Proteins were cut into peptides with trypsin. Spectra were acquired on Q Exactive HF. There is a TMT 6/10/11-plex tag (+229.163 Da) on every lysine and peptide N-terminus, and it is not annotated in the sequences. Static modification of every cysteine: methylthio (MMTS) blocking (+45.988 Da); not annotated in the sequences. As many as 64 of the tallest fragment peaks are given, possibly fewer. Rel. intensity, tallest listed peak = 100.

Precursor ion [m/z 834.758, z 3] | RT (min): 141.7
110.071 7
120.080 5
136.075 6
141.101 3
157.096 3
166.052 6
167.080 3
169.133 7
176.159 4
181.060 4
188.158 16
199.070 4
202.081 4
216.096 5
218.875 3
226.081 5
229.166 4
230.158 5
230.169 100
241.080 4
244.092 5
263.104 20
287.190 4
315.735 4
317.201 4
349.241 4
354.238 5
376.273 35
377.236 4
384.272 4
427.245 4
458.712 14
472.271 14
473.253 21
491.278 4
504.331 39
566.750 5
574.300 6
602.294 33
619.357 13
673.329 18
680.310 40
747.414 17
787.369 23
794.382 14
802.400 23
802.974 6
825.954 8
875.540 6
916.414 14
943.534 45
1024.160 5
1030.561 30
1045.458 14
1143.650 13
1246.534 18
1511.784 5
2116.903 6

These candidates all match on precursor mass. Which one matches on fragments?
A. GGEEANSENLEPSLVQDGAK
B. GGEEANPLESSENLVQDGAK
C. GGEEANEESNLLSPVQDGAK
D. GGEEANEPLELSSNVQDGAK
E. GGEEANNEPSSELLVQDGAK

Candidate C, GGEEANEESNLLSPVQDGAK.

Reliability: 99%
Fragment matches:
- 202.081: internal-SN
- 216.096: internal-NE-CO
- 226.081: internal-NE-H2O
- 230.169: intact tag
- 244.092: internal-NE
- 287.190: b1
- 376.273: y1
- 472.271: y7(2+)
- 473.253: b3
- 504.331: y3
- 574.300: a4
- 602.294: b4
- 619.357: y4
- 673.329: b5
- 747.414: y5
- 787.369: b6
- 916.414: b7
- 943.534: y7
- 1030.561: y8
- 1045.458: b8
- 1143.650: y9
- 1246.534: b10